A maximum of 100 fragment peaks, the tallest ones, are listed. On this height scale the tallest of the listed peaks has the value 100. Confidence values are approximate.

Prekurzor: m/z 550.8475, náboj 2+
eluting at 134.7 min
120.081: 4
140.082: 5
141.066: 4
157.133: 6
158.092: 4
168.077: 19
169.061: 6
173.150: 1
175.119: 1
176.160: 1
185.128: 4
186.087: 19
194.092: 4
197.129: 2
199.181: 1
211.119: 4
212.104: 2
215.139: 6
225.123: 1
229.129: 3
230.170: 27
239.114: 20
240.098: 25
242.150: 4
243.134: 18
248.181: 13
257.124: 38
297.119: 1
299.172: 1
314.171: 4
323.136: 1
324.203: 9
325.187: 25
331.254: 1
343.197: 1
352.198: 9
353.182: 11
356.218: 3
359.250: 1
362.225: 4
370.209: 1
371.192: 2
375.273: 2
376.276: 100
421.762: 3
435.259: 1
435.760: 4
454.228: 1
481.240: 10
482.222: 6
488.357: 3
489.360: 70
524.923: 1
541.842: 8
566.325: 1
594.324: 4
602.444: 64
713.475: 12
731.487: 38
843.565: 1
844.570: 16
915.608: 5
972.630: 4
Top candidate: QGALELIK[TMT6plex], firm, 99%
Mods: a TMT 6/10/11-plex tag on K8
Chemical formula: C47[13C]4H90N11[15N]O14
Calculated monoisotopic mass: 1099.6804 Da
Precursor mass error: +0.0 ppm
Matched intensity: 85%
Bond coverage: 7 of 7
Protein match: Complement C3 (C3, P01024)
Taxon: Homo sapiens
Precursor neutral mass: 1099.680 Da
Order taken from the database: none
Peak annotations: 376.276 y_1 | 489.360 y_2 | 602.444 y_3 | 731.487 y_4 | 257.124 b_3 | 230.170 tag ion | 240.098 b_3-NH3 | 239.114 b_3-H2O | 186.087 b_2 | 168.077 b_2-H2O | 243.134 LE internal | 844.570 y_5 | 713.475 y_4-H2O | 353.182 b_4-NH3 | 481.240 b_5-H2O | 352.198 b_4-H2O | 541.842 precursor-H2O++ | 215.139 LE-CO internal | 169.061 b_2-NH3 | 157.133 AL-CO internal | 482.222 b_5-NH3 | 915.608 y_6 | 314.171 ALE internal | 185.128 AL internal | 158.092 a_2 | 242.150 GAL internal | 972.630 y_7 | 594.324 b_6-H2O | 356.218 LEL internal | 229.129 a_3 | 371.192 GALE internal | 359.250 y_1-NH3 | 370.209 b_4 | 225.123 LE-H2O internal

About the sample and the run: The biological material was derived from Homo sapiens. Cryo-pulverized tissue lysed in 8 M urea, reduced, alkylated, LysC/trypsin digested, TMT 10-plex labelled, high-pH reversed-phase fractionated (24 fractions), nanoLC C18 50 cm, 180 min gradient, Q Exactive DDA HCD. The sample: material: lung tissue; clinical group: never-smoker lung adenocarcinoma without EGFR or ALK alteration; extract: tryptic peptides, high-pH reversed-phase fraction, global proteome; fraction: 10. Enzyme: trypsin. Spectra from Q Exactive, fragmentation method HCD.